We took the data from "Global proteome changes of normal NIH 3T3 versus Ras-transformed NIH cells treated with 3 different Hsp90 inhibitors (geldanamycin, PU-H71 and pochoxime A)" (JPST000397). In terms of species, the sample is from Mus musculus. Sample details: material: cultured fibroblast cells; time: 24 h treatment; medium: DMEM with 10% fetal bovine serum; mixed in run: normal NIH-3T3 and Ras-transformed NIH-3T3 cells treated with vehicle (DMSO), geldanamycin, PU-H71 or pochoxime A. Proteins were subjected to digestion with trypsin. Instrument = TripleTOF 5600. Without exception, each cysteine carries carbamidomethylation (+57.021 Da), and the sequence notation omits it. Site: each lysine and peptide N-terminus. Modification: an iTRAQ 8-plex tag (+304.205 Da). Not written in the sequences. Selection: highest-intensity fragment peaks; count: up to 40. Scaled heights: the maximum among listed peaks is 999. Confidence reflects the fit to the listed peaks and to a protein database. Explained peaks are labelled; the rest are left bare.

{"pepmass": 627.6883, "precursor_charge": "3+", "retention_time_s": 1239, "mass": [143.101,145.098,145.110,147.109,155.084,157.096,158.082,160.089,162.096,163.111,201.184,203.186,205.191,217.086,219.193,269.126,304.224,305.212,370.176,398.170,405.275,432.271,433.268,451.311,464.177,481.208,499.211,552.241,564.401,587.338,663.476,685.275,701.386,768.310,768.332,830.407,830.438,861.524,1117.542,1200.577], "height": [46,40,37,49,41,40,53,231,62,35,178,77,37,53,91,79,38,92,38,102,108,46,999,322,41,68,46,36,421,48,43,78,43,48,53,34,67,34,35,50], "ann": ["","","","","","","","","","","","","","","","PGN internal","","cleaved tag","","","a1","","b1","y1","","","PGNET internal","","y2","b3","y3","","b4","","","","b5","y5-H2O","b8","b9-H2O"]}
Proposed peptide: QPGNETADTVLK (confidence 0.99)
Modified residues: only the fixed ones
Chemical formula: C67[13C]14H137N21[15N]2O27
Calculated monoisotopic mass: 1880.0465 Da
Bonds covered: 8 of 11
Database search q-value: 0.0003
Protein: Prefoldin subunit 3 (Vbp1, P61759)
Position in protein: 39-50
Protein's organism: Mus musculus
Neutral mass: 1880.043 Da
Residues the ladder does not order: P2-G3, T6-D8